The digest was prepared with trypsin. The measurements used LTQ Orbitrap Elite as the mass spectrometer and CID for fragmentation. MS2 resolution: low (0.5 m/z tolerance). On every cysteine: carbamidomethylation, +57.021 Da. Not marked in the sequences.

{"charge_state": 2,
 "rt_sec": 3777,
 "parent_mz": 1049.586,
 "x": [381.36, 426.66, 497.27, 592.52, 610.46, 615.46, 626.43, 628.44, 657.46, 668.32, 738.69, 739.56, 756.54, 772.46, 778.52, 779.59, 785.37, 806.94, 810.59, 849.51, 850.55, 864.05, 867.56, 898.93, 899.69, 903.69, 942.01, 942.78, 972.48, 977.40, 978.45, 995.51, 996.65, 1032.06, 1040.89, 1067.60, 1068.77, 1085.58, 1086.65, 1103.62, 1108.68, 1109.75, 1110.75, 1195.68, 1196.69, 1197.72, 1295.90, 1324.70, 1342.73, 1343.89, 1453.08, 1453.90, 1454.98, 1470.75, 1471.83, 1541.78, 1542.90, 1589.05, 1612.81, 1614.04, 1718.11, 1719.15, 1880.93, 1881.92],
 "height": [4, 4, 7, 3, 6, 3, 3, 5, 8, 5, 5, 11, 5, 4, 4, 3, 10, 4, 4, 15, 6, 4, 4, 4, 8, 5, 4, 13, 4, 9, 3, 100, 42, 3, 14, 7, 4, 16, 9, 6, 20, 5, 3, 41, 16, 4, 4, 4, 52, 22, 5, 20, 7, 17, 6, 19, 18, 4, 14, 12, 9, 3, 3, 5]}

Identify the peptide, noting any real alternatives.
LTSALAAQFSIPIKFEYAK [0.99]

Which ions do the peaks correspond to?
381.36 [y3], 610.46 [b7-18], 628.44 [b7], 657.46 [y5], 756.54 [b8], 785.37 [y6], 806.94 [y14^2], 898.93 [y16^2], 942.78 [y17^2], 972.48 [b10-18], 995.51 [y8], 996.65 [y8 iso1], 1085.58 [b11-18], 1086.65 [b11-18 iso1], 1103.62 [b11], 1108.68 [y9], 1109.75 [y9 iso1], 1195.68 [y10], 1196.69 [y10 iso1], 1324.70 [y11-18], 1342.73 [y11], 1343.89 [y11 iso1], 1470.75 [y12], 1471.83 [y12 iso1], 1541.78 [y13], 1542.90 [y13 iso1], 1612.81 [y14], 1718.11 [b16], 1719.15 [b16 iso1], 1880.93 [b17]

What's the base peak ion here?
What appears at m/z 995.51 is y8, namely the last 8 residues (PIKFEYAK), charge 1+.